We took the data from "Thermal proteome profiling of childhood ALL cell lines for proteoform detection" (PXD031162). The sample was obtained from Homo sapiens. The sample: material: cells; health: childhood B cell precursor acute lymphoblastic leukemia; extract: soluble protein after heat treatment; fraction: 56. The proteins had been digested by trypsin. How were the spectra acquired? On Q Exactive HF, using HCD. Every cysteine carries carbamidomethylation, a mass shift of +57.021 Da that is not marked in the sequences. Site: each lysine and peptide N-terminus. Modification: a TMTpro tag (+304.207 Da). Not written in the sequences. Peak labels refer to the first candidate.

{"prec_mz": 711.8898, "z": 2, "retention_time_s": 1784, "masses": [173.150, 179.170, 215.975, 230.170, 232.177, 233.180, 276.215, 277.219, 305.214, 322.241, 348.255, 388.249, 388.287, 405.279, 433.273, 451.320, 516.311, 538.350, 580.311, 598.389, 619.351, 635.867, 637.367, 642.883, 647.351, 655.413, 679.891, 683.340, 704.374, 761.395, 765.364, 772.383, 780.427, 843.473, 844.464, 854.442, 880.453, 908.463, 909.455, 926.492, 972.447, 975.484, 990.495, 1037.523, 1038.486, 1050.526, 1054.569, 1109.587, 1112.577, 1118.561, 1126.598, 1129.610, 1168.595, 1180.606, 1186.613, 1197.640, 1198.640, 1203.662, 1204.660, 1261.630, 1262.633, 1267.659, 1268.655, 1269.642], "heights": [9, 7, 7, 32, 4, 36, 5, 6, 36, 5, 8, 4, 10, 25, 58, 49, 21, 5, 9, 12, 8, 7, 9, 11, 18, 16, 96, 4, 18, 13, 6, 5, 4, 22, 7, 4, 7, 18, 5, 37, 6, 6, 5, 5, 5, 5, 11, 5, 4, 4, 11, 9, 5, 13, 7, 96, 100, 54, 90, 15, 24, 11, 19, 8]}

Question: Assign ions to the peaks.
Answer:
whole tag 305.214
a(1) 405.279
b(1) 433.273
y(1) 451.320
b(2)-CH4SO 516.311
b(2) 580.311
y(2) 598.389
b(3)-CH4SO 647.351
y(3) 655.413
precursor-CH4SO²⁺ 679.891
b(4)-CH4SO 704.374
b(5)-CH4SO 761.395
y(5) 843.473
b(6)-CH4SO 908.463

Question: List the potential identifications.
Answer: QM[+15.9949]MGGFK
Probability: 98%